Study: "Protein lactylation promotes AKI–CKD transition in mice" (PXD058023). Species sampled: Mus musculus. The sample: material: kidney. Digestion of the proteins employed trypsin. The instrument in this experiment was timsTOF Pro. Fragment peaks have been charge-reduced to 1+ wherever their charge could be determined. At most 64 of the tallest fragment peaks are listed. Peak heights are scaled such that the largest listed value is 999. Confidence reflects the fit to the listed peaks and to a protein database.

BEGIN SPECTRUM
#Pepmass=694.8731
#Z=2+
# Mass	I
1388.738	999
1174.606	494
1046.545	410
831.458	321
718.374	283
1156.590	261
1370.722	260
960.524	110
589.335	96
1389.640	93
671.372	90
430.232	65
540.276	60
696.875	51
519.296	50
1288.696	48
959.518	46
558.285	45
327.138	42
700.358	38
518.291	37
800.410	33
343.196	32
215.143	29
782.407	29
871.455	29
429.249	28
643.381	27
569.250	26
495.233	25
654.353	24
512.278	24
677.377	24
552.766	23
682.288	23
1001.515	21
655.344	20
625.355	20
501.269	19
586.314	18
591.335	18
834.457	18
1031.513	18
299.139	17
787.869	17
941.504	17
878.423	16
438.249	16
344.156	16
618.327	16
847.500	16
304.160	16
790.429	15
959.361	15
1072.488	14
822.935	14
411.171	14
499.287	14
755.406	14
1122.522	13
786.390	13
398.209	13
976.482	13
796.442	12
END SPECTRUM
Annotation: y2 +ER at 304.160 | y3 +K(hib) at 518.291 | y4 +A at 589.335 | y5 +E at 718.374 | y6 +L at 831.458 | y7 +Q at 959.518 | y8 +S at 1046.545 | y9 +Q at 1174.606 | b3 +TLQ at 343.196 | b4 +S at 430.232 | b5 +Q at 558.285 | b6 +L at 671.372 | b7 +E at 800.410 | b8 +A at 871.455 | y3-NH3 at 501.269 | y5-H2O at 700.358 | y7-H2O at 941.504 | y9-H2O at 1156.590 | b5-H2O at 540.276 | b6-NH3 at 654.353 | b7-H2O at 782.407 | a6 at 643.381 | parent at 1388.738 | int(QSQ) at 344.156
ID: TLQSQLEAK(hib)ER (prob. 0.90)
Modifications: hydroxyisobutyrylation on K9
Precursor mass error: +0.7 ppm
Intensity explained: 74%
Species: Mus musculus
Neutral mass: 1387.732 Da
Order not shown by the fragments: T1-L2, E10-R11